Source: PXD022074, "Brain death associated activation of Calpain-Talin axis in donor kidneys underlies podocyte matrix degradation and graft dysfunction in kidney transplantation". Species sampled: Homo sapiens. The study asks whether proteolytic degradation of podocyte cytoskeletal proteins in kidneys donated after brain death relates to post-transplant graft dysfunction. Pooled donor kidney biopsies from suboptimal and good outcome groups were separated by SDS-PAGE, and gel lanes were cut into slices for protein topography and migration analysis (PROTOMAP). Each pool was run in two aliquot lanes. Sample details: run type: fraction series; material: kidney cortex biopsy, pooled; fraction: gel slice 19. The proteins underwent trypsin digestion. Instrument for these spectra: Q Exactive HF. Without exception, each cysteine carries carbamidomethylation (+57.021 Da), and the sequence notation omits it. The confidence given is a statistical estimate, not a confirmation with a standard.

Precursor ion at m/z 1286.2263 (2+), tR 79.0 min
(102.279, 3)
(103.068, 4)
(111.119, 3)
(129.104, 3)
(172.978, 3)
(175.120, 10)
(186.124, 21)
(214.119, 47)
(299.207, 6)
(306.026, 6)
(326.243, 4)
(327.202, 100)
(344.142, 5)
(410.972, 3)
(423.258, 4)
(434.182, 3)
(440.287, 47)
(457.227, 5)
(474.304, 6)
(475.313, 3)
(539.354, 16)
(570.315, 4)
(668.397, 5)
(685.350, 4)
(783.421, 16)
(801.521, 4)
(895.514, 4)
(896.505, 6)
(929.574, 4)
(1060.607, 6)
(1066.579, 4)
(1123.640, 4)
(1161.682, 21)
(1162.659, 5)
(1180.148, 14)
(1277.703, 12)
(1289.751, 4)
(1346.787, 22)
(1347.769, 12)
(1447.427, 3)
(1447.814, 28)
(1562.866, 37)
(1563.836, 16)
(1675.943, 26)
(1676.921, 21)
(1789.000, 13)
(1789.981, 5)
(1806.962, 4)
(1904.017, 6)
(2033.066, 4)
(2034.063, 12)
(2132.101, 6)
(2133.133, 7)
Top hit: NVLIVEDIIDTGKTMQTLLSLVR
Probability correct: 99%
Also possible: nothing close
PTMs: none
Chemical formula: C113H199N29O36S
Precursor error: +1.1 ppm
Share of listed intensity explained: 76%
Backbone bonds with an ion: 17 of 22
Protein match: Hypoxanthine-guanine phosphoribosyltransferase (HPRT1, P00492)
Protein positions: 129-151
Taxon: Homo sapiens
Neutral mass: 2570.438 Da
Order taken from the database: N1-V2, T17-L19, S20-V22
Fragment annotation:
175.120 y1
474.304 y4
801.521 y7
929.574 y8
1060.607 y9
1161.682 y10
1289.751 y11
1346.787 y12
1447.814 y13
1562.866 y14
1675.943 y15
1789.000 y16
1904.017 y17
2033.066 y18
1066.579 y19++
214.119 b2
327.202 b3
440.287 b4
539.354 b5
668.397 b6
783.421 b7
896.505 b8
423.258 b4-NH3
186.124 a2
299.207 a3
1277.703 parent-NH3++
326.243 int VLI
344.142 int VED
457.227 int IVED